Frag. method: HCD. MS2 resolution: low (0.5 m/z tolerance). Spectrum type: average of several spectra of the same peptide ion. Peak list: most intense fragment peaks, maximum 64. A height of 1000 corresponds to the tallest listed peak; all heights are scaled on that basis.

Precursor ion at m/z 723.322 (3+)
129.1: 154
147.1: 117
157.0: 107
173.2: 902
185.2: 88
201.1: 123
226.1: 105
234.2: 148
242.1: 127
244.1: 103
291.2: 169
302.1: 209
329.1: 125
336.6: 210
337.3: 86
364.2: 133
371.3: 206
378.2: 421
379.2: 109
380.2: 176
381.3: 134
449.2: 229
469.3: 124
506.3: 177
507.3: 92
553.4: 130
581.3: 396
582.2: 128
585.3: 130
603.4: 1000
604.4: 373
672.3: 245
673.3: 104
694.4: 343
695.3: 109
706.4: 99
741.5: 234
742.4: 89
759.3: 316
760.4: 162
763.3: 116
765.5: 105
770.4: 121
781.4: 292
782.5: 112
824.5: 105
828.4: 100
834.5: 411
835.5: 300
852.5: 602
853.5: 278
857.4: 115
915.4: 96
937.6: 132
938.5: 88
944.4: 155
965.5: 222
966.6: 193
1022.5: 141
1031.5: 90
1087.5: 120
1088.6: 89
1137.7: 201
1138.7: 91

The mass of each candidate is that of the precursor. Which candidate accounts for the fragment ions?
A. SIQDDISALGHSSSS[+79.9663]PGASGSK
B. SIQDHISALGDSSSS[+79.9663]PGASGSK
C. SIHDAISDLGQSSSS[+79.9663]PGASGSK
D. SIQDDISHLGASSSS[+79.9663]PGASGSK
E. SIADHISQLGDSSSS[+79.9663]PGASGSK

B; SIQDHISALGDSSSS[+79.9663]PGASGSK.

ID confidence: 95%
Annotated peaks:
y1-H2O	129.1
y1	147.1
a2	173.2
b2	201.1
y2	234.2
y3	291.2
y7++	302.1
y4	378.2
y4 isotope	379.2
y5	449.2
y6	506.3
y13-H3PO4++ or a5	553.4
b5	581.3
b5 isotope	582.2
y7	603.4
y7 isotope	604.4
y8-H3PO4	672.3
y8-H3PO4 isotope	673.3
b6 or y15++	694.4
y9-H3PO4	759.3
y9-H3PO4 isotope	760.4
y8	770.4
b7	781.4
b7 isotope	782.5
a8	824.5
b8-H2O	834.5
b8	852.5
b8 isotope	853.5
y9	857.4
a9	937.6
y10	944.4
b9	965.5
b10	1022.5
y11	1031.5
b11	1137.7
b11 isotope	1138.7